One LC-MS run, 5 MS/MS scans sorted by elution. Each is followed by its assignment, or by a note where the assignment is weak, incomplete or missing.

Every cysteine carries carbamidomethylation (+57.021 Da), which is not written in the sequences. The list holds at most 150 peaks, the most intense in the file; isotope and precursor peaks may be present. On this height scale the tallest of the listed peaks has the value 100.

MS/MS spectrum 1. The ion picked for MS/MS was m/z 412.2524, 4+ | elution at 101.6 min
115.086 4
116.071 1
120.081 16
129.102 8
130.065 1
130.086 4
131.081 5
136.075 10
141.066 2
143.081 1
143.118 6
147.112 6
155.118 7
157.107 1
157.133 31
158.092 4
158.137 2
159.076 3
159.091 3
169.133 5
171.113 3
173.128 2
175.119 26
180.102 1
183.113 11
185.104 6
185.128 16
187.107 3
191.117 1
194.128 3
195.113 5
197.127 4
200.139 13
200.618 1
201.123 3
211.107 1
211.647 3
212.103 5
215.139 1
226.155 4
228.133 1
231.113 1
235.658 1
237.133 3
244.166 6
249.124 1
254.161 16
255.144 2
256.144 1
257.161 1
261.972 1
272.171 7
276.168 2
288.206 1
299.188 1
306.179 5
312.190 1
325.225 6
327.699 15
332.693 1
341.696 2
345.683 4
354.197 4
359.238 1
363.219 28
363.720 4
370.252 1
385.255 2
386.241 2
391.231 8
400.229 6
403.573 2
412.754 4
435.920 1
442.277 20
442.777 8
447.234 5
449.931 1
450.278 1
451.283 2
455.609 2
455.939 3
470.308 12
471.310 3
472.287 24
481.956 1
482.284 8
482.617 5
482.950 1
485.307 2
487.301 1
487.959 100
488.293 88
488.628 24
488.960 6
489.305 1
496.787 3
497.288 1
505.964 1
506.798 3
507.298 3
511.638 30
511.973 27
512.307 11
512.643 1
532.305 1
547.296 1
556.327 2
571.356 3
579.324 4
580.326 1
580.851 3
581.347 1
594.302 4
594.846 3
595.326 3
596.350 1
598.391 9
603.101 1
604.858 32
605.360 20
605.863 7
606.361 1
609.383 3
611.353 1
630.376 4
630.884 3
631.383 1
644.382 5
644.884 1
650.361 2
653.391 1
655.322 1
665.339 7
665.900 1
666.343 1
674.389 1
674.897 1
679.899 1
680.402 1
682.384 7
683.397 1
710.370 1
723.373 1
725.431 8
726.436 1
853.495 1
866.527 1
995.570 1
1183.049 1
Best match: IAPRPVEGSLRPVVR [high]
Theoretical neutral mass: 1644.9788 Da | Backbone bonds with an ion: 10 of 14 | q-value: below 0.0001 | Measured neutral mass: 1644.980 Da
Peak identities:
175.119 → y1
470.308 → y4
235.658 → y4++
370.252 → y6++
442.277 → y8++
506.798 → y9++
556.327 → y10++
604.858 → y11++
403.573 → y11+++
455.609 → y12+++
487.959 → y13+++
511.638 → y14+++
185.128 → b2
157.107 → y1-H2O
158.092 → y1-NH3
257.161 → y2-NH3
609.383 → y5-NH3
866.527 → y8-NH3
995.570 → y9-NH3
596.350 → y11-NH3++
674.389 → y12-NH3++
157.133 → a2
169.133 → internal PV-CO
173.128 → internal SL-CO
183.113 → internal SL-H2O
197.127 → internal PV
201.123 → internal SL
254.161 → internal PR
579.324 → internal PRPVE
158.137 → a2 isotope
442.777 → y8++ isotope
471.310 → y4 isotope
488.293 → y13+++ isotope
488.628 → y13+++ 2nd isotope
488.960 → y13+++ 3rd isotope
507.298 → y9++ isotope
511.973 → y14+++ isotope
512.307 → y14+++ 2nd isotope
512.643 → y14+++ 3rd isotope
580.326 → internal PRPVE isotope
605.360 → y11++ isotope
605.863 → y11++ 2nd isotope
606.361 → y11++ 3rd isotope

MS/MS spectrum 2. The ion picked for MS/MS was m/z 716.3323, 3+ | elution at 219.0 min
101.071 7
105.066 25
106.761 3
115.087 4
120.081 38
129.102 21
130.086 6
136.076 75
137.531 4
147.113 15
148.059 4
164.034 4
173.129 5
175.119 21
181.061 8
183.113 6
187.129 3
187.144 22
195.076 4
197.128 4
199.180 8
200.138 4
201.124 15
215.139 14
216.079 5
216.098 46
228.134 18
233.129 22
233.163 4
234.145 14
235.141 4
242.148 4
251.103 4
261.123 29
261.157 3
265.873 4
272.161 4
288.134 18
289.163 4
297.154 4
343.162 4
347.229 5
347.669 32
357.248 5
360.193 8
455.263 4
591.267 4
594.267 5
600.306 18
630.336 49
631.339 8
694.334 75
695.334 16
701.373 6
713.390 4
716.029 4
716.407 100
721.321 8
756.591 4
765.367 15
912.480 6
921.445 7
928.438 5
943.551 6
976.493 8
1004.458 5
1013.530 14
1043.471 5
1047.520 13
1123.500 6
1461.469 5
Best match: SQPYVGSLGAGSDYAPFM[Oxidation]QR [fairly high]
Theoretical neutral mass: 2145.9790 Da | Backbone bonds with an ion: 7 of 19 | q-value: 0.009 | Measured neutral mass: 2145.975 Da
Peak identities:
175.119 → y1
694.334 → y5
347.669 → y5++
765.367 → y6
928.438 → y7
1043.471 → y8
594.267 → y10++
216.098 → b2
630.336 → y5-CH4SO
701.373 → y6-CH4SO
242.148 → internal LGA
360.193 → internal PYV
101.071 → imm. Q
120.081 → imm. F
136.076 → imm. Y
631.339 → y5-CH4SO isotope
695.334 → y5 isotope

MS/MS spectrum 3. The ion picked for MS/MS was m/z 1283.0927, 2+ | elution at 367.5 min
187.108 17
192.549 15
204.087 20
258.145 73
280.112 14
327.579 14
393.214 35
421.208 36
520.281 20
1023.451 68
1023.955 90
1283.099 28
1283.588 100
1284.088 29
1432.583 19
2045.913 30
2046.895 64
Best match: SVAYVPISGWHGDNMIEESTNMK [low]
Measured neutral mass: 2564.171 Da
Peak identities:
2045.913 → y18
1023.451 → y18++
187.108 → b2
258.145 → b3
421.208 → b4
520.281 → b5
393.214 → a4
1283.099 → p++
1023.955 → y18++ isotope

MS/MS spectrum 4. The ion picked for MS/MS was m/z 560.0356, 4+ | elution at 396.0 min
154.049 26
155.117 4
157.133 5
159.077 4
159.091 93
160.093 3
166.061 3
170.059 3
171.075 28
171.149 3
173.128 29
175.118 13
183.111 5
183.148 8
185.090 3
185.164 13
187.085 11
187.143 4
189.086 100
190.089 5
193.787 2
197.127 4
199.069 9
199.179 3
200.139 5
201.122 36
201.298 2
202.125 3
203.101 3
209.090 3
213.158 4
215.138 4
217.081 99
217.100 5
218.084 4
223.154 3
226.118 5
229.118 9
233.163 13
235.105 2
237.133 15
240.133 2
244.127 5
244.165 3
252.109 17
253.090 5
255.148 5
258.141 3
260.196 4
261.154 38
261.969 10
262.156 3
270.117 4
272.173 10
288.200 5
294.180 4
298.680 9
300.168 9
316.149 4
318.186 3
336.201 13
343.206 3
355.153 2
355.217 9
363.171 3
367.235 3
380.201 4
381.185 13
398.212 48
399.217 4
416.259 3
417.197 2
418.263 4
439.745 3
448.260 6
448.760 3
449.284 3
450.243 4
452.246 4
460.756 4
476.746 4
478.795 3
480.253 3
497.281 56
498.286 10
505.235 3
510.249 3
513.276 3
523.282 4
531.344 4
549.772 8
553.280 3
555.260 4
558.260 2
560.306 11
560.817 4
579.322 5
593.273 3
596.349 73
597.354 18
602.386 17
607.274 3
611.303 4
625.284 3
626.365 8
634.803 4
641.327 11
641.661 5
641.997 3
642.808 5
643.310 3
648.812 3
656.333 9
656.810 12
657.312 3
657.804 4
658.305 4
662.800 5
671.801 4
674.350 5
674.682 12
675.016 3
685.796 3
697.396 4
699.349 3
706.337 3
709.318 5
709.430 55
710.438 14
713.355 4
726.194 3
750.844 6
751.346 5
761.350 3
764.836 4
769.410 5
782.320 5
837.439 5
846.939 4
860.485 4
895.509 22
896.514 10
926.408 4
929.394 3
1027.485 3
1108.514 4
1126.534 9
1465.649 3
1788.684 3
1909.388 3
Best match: SEVTEHDKSESLWLVVHNK [high]
Theoretical neutral mass: 2236.1124 Da | Backbone bonds with an ion: 10 of 18 | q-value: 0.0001 | Measured neutral mass: 2236.113 Da
Peak identities:
261.154 → y2
398.212 → y3
497.281 → y4
596.349 → y5
298.680 → y5++
709.430 → y6
355.217 → y6++
895.509 → y7
448.260 → y7++
641.327 → y16+++
674.350 → y17+++
217.081 → b2
316.149 → b3
417.197 → b4
926.408 → b8
671.801 → b12++
244.127 → y2-NH3
380.201 → y3-H2O
381.185 → y3-NH3
480.253 → y4-NH3
579.322 → y5-NH3
439.745 → y7-NH3++
837.439 → y14-H2O++
199.069 → b2-H2O
662.800 → b12-H2O++
189.086 → a2
173.128 → internal VT-CO
183.111 → internal VT-H2O
185.164 → internal LV-CO
201.122 → internal VT
213.158 → internal LV
229.118 → internal EV
237.133 → internal VH
252.109 → internal HN
253.090 → internal HD
272.173 → internal LW-CO
300.168 → internal LW
336.201 → internal VVH
449.284 → internal LVVH
450.243 → internal VVHN
159.091 → imm. W
160.093 → imm. W isotope
190.089 → a2 isotope
202.125 → internal VT isotope
218.084 → b2 isotope
262.156 → y2 isotope
399.217 → y3 isotope
448.760 → y7++ isotope
498.286 → y4 isotope
597.354 → y5 isotope
641.661 → y16+++ isotope
641.997 → y16+++ 2nd isotope
674.682 → y17+++ isotope
675.016 → y17+++ 2nd isotope
710.438 → y6 isotope
896.514 → y7 isotope

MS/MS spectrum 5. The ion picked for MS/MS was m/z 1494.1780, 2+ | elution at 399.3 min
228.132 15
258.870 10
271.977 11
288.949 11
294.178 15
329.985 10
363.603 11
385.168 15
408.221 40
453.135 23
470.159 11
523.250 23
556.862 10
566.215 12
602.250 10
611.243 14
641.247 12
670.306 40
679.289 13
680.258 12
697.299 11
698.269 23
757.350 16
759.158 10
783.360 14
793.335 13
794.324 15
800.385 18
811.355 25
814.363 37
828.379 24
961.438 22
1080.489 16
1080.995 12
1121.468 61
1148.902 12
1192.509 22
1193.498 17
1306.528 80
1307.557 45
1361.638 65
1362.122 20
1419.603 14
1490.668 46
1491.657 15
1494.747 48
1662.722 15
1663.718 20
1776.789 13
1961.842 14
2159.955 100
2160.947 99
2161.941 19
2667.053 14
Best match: NLSNDGGGLPTGELGDAINACFGSFDNFK [high]
Theoretical neutral mass: 2986.3403 Da | Backbone bonds with an ion: 16 of 28 | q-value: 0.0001 | Measured neutral mass: 2986.341 Da
Peak identities:
294.178 → y2
408.221 → y3
523.250 → y4
670.306 → y5
757.350 → y6
814.363 → y7
961.438 → y8
1121.468 → y9
1192.509 → y10
1306.528 → y11
1419.603 → y12
1490.668 → y13
1662.722 → y15
1961.842 → y18
2159.955 → y20
1080.489 → y20++
228.132 → b2
828.379 → b9
641.247 → b7-NH3
697.299 → b8-H2O
698.269 → b8-NH3
811.355 → b9-NH3
800.385 → a9
385.168 → internal PTGE
1080.995 → y20++ isotope
1663.718 → y15 isotope
2160.947 → y20 isotope
2161.941 → y20 2nd isotope

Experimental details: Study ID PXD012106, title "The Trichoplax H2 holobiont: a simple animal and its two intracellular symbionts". The sample comes from Trichoplax sp. H2. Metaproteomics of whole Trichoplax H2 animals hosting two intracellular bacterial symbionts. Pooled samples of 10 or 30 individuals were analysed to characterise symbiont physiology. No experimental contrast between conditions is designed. Sample details: material: whole animals. Proteins were digested with trypsin. How were the spectra acquired? On Q Exactive, using HCD.